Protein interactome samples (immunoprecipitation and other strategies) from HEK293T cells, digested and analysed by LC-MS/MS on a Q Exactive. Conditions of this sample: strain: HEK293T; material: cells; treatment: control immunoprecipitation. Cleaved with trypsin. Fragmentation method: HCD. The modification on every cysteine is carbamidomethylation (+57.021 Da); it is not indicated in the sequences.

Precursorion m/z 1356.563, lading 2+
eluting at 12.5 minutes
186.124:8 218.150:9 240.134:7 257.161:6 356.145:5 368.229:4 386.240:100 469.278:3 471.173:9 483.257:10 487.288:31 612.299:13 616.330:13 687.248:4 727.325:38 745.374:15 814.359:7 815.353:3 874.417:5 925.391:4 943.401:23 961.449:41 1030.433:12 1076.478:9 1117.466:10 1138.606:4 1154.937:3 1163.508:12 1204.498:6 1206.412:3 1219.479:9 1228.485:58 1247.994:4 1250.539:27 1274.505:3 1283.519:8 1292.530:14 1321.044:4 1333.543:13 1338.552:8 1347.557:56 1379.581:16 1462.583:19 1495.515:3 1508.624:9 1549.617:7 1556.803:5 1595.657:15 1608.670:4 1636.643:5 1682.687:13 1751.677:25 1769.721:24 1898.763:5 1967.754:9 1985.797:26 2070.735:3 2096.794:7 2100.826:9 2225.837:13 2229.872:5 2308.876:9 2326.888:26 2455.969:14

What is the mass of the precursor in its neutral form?
First m/z − 1.00728, then × 2: 2711.111 Da.

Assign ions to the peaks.
| m/z | ion |
|---|---|
| 218.150 | y2+ |
| 386.240 | y4+ |
| 487.288 | y5+ |
| 616.330 | y6+ |
| 745.374 | y7+ |
| 874.417 | y8+ |
| 961.449 | y9+ |
| 1076.478 | y10+ |
| 1163.508 | y11+ |
| 1250.539 | y12+ |
| 1379.581 | y13+ |
| 1508.624 | y14+ |
| 1595.657 | y15+ |
| 1682.687 | y16+ |
| 1769.721 | y17+ |
| 1898.763 | y18+ |
| 1985.797 | y19+ |
| 2100.826 | y20+ |
| 2229.872 | y21+ |
| 2455.969 | y23+ |
| 1228.485 | y23++ |
| 1292.530 | y24++ |
| 1321.044 | y25++ |
| 257.161 | b3+ |
| 483.257 | b5+ |
| 612.299 | b6+ |
| 727.325 | b7+ |
| 814.359 | b8+ |
| 943.401 | b9+ |
| 1030.433 | b10+ |
| 1117.466 | b11+ |
| 1204.498 | b12+ |
| 1333.543 | b13+ |
| 1462.583 | b14+ |
| 1549.617 | b15+ |
| 1636.643 | b16+ |
| 1751.677 | b17+ |
| 1967.754 | b19+ |
| 2096.794 | b20+ |
| 2225.837 | b21+ |
| 2326.888 | b22+ |
| 1247.994 | b24++ |
| 1283.519 | b25++ |
| 368.229 | y4-H2O+ |
| 469.278 | y5-H2O+ |
| 1219.479 | y23-H2O++ |
| 240.134 | b3-NH3+ |
| 925.391 | b9-H2O+ |
| 2308.876 | b22-H2O+ |
| 1154.937 | b22-H2O++ |
| 1274.505 | b25-H2O++ |
| 1347.557 | precursor-H2O++ |
| 186.124 | int(GK) |
| 356.145 | int(PEE) |
| 471.173 | int(PEED) |
| 687.248 | int(PEEDSE) |

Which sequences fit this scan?
AGKPEEDSESSSEESSDSEEETPAAK
Match confidence: very high

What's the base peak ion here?
Identity of m/z 386.240: y4+ - the last 4 residues (PAAK), charge 1+.

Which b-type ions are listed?
b3, b5, b6, b7, b8, b9, b10, b11, b12, b13, b14, b15, b16, b17, b19, b20, b21, b22, b24 and b25.

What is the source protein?
Treacle protein (TCOF1, Q13428), residues 332 to 357.